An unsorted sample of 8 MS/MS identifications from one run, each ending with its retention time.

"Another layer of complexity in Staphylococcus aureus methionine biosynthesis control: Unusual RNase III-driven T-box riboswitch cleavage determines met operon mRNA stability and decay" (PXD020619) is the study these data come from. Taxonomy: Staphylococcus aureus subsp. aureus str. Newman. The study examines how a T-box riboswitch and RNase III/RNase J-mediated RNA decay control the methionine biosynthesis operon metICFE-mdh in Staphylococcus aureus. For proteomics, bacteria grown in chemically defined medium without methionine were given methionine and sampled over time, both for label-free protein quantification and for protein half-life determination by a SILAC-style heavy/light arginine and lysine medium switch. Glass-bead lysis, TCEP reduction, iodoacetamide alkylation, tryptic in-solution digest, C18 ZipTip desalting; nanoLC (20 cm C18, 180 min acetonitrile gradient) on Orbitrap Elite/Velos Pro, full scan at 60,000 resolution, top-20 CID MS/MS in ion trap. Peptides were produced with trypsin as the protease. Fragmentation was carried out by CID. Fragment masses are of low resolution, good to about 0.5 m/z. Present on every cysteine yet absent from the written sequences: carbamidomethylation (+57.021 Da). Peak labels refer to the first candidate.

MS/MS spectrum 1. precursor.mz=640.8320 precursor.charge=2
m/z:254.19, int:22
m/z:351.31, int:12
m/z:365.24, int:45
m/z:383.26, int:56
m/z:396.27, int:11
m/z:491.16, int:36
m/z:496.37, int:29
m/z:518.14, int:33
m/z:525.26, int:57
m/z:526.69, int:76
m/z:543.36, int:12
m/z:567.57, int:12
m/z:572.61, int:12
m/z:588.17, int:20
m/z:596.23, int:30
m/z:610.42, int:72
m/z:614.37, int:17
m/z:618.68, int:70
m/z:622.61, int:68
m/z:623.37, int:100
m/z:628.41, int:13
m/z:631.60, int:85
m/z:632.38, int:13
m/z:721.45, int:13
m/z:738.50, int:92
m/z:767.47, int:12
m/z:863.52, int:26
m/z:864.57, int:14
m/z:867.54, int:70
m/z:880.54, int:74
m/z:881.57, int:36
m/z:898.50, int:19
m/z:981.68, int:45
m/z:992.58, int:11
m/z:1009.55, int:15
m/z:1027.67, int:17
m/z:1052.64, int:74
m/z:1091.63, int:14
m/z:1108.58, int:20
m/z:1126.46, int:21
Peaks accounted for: 254.19 y2, 383.26 y3, 496.37 y4, 610.42 y5, 738.50 y6, 867.54 y7, 981.68 y8, 1052.64 y9, 543.36 b5, 898.50 b8, 1027.67 b9, 1126.46 b10, 721.45 y6-NH3, 567.57 y10-H2O^2+, 396.27 b4-H2O, 525.26 b5-H2O, 767.47 b7-H2O, 1009.55 b9-H2O, 1108.58 b10-H2O, 631.60 precursor-H2O^2+
Suggested sequence: EVANEQNIEVK(+8)
How sure: 99%
Next best: none close
Eluted at 42.5 min

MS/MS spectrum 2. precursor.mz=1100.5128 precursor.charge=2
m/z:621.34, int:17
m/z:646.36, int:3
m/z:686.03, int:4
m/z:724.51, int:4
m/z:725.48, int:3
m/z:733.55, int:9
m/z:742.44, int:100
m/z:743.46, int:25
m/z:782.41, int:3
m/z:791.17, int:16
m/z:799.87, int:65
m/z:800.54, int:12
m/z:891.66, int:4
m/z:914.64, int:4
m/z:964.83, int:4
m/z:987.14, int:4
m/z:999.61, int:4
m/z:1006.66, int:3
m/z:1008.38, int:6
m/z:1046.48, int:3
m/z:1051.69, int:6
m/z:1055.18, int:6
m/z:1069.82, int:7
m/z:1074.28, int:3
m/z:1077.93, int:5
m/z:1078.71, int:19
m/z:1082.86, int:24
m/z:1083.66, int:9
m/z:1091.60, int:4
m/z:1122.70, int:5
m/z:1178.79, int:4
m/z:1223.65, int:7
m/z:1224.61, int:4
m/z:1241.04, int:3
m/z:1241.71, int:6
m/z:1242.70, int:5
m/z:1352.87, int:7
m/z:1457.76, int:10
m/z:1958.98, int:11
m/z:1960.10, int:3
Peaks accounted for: 646.36 y5, 743.46 y6, 1241.71 y10, 621.34 y10^2+, 686.03 y11^2+, 742.44 y12^2+, 799.87 y13^2+, 914.64 y15^2+, 1457.76 b13, 1958.98 b17, 891.66 y7-H2O, 1051.69 y8-H2O, 1122.70 y9-H2O, 1223.65 y10-H2O, 733.55 y12-H2O^2+, 791.17 y13-H2O^2+, 1091.60 precursor-H2O^2+, 1242.70 y10 iso1, 1960.10 b17 iso1
Suggested sequence: ALSTNDDIETACR(+10)PFQEGR(+10)
How sure: 99%
Next best: none close
Eluted at 72.4 min

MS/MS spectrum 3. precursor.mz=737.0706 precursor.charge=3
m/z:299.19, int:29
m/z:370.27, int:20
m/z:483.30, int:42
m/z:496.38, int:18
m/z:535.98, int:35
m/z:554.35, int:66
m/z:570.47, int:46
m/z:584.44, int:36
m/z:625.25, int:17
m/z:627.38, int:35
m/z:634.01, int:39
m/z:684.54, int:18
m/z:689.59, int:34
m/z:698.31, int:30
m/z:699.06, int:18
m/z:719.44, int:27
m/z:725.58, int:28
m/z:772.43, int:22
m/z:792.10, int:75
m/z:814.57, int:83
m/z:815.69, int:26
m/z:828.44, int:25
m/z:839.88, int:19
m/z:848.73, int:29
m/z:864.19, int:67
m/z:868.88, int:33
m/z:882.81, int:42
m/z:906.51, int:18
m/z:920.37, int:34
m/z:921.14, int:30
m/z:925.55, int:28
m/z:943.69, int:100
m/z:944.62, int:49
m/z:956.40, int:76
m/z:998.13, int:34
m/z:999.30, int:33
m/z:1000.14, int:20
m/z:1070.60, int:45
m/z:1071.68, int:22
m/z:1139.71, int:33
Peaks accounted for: 299.19 y3, 370.27 y4, 483.30 y5, 554.35 y6, 814.57 y8, 943.69 y9, 1139.71 y11, 570.47 y11^2+, 684.54 y13^2+, 792.10 y15^2+, 848.73 y16^2+, 998.13 y19^2+, 1070.60 b10, 535.98 b10^2+, 584.44 b11^2+, 634.01 b12^2+, 698.31 b13^2+, 828.44 b15^2+, 864.19 b16^2+, 920.37 b17^2+, 925.55 y9-H2O, 496.38 b5-H2O, 689.59 b13-H2O^2+, 627.38 b6 or y12^2+, 956.40 b18^2+ or b9, 815.69 y8 iso1, 944.62 y9 iso1, 1071.68 b10 iso1
Suggested sequence: TIEGLLSQNNPVEFIAIASGK(+8)
How sure: 99%
Next best: none close
Eluted at 141.5 min

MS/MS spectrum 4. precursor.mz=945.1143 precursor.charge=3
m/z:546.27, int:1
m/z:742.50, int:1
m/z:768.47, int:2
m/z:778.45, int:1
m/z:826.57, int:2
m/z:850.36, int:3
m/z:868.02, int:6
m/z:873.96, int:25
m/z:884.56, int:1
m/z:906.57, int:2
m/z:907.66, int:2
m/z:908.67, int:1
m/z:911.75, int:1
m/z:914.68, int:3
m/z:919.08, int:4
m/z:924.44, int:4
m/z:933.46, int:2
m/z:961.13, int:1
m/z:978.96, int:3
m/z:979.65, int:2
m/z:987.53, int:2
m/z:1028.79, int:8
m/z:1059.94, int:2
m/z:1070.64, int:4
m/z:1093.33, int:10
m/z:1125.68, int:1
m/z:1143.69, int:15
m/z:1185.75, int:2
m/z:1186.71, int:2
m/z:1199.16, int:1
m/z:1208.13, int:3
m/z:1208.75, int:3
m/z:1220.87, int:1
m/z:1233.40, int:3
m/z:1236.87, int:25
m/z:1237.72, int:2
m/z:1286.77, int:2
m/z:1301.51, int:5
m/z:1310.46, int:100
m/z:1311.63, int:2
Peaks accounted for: 826.57 y6, 1070.64 y8, 1185.75 y9, 1286.77 y10, 768.47 y12^2+, 850.36 y13^2+, 914.68 y14^2+, 978.96 y15^2+, 1028.79 y16^2+, 1093.33 y17^2+, 1143.69 y18^2+, 1208.13 y19^2+, 1236.87 y20^2+, 1310.46 y21^2+
Suggested sequence: TIFGETEVEEYK(+8)LTDEDWENIEK(+8)
How sure: 99%
Next best: none close
Eluted at 123.6 min

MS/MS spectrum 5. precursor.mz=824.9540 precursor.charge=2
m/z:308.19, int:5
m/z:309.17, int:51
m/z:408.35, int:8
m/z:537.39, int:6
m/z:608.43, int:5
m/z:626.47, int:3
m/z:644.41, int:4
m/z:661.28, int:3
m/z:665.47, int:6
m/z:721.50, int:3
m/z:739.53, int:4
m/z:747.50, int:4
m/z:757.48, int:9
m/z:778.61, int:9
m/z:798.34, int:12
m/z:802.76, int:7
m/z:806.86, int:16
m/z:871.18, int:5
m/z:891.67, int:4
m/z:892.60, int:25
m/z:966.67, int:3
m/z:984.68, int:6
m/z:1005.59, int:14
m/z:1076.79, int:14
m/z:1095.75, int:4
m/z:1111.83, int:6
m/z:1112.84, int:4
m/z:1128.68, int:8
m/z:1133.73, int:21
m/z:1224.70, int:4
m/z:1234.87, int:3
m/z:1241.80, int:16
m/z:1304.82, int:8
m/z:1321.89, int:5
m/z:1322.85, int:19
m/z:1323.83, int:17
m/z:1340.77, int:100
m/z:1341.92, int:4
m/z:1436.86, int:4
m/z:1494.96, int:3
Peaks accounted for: 309.17 y3, 408.35 y4, 537.39 y5, 665.47 y6, 778.61 y7, 892.60 y8, 1005.59 y9, 1076.79 y10, 1133.73 y11, 1234.87 y12, 1321.89 y13, 1436.86 y14, 644.41 b7, 757.48 b8, 984.68 b10, 1241.80 b12, 1340.77 b13, 1494.96 b15, 1304.82 y13-NH3, 626.47 b7-H2O, 739.53 b8-H2O, 966.67 b10-H2O, 1095.75 b11-NH3, 1224.70 b12-NH3, 1322.85 b13-H2O, 1341.92 b13 iso1
Suggested sequence: VIDSTGALNLQEVPGK(+8)
How sure: 99%
Next best: none close
Eluted at 84.1 min

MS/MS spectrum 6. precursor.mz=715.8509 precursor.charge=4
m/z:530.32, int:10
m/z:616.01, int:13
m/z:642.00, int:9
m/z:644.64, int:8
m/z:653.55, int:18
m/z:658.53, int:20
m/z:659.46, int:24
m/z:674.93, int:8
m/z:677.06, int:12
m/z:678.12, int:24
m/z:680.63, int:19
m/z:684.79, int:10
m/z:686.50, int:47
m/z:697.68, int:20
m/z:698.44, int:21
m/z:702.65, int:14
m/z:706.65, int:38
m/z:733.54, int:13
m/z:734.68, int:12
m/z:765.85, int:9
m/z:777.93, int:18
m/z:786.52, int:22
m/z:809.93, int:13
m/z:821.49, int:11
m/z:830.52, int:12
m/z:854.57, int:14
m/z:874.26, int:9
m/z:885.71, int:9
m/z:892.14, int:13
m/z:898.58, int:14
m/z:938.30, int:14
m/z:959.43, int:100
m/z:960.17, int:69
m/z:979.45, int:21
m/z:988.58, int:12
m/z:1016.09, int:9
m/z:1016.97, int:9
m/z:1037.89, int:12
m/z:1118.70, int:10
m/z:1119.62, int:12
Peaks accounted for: 530.32 y4, 658.53 y5, 786.52 y6, 885.71 y7, 765.85 b13^2+, 830.52 b14^2+, 874.26 b15^2+, 938.30 b16^2+, 988.58 b17^2+, 960.17 y16-H2O^2+
Suggested sequence: VGK(+8)PYCPNHNIEIESQTVQQMVDR(+10)
How sure: 99%
Next best: none close
Eluted at 78.8 min

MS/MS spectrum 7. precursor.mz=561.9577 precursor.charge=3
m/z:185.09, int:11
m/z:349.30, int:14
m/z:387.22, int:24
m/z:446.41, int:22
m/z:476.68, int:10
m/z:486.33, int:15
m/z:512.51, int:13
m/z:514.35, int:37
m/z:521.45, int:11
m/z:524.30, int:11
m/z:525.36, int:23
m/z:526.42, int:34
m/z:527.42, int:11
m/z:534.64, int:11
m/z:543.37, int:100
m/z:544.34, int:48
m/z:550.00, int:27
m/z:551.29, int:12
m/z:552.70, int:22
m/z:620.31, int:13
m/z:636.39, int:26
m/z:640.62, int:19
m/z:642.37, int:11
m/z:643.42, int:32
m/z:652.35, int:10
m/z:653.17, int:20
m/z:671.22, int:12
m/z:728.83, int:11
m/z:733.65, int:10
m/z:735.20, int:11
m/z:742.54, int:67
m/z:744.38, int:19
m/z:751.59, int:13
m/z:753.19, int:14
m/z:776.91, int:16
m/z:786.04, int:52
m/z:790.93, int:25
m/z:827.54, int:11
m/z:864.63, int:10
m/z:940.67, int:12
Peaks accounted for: 185.09 y1, 514.35 y4, 643.42 y5, 744.38 y6, 543.37 y9^2+, 446.41 y11^3+, 742.54 y12^2+, 786.04 y13^2+, 827.54 b7, 940.67 b8, 521.45 b9^2+, 512.51 b9-H2O^2+, 620.31 b11-H2O^2+
Suggested sequence: ISFNHIDITESLER(+10)
How sure: 99%
Next best: none close
Eluted at 101.1 min

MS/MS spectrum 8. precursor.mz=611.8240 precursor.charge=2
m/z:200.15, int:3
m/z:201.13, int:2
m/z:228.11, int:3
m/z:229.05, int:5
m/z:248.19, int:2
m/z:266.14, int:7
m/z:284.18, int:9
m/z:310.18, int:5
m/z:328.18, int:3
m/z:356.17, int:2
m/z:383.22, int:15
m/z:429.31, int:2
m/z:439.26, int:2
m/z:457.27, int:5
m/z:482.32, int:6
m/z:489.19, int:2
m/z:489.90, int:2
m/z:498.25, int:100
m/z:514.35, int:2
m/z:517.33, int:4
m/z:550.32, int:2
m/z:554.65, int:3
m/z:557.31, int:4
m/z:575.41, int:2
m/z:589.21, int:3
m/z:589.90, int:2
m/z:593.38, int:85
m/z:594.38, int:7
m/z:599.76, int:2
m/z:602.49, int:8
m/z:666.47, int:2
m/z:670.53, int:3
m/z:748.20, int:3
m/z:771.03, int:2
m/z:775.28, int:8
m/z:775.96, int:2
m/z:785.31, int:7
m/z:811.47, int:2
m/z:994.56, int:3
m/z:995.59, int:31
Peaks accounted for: 356.17 y3, 557.31 y5, 670.53 y6, 785.31 y7, 995.59 y9, 498.25 y9^2+, 228.11 b2, 666.47 b6, 200.15 a2, 602.49 precursor-H2O^2+
Suggested sequence: NLPIDINSNGR(+10)
How sure: 99%
Next best: none close
Eluted at 73.1 min